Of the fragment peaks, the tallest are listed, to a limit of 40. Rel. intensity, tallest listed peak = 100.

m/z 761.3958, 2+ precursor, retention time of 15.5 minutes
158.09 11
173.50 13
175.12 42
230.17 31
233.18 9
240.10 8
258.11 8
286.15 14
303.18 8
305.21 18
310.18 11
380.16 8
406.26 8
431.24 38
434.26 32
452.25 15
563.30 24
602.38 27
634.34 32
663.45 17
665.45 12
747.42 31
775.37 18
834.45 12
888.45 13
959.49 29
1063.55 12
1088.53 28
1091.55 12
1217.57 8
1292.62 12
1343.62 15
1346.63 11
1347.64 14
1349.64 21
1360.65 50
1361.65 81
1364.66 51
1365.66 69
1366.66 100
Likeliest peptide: (+304.21)-EEALSQEQQR (99%)
Elemental formula: C56[13C]7H105N17[15N]2O24
Calculated mass: 1520.7755 Da
Error: +1.0 ppm
Bond coverage: 8 of 9
Order not shown by the fragments: Q6-E7
Annotation: 175.12 is y1; 431.24 is y3; 634.34 is b3; 434.26 is b1; 747.42 is b4; 959.49 is y8; 1088.53 is y9; 563.30 is b2; 775.37 is y6; 305.21 is tag ion; 286.15 is y2-NH3; 888.45 is y7; 1091.55 is b7; 834.45 is b5; 158.09 is y1-NH3; 303.18 is y2; 406.26 is a1

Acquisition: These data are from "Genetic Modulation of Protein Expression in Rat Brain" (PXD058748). This sample is of Rattus norvegicus origin. Conditions of this sample: material: whole brain. Digestion of the proteins employed trypsin. Acquisition details: instrument Orbitrap Fusion, fragmentation HCD.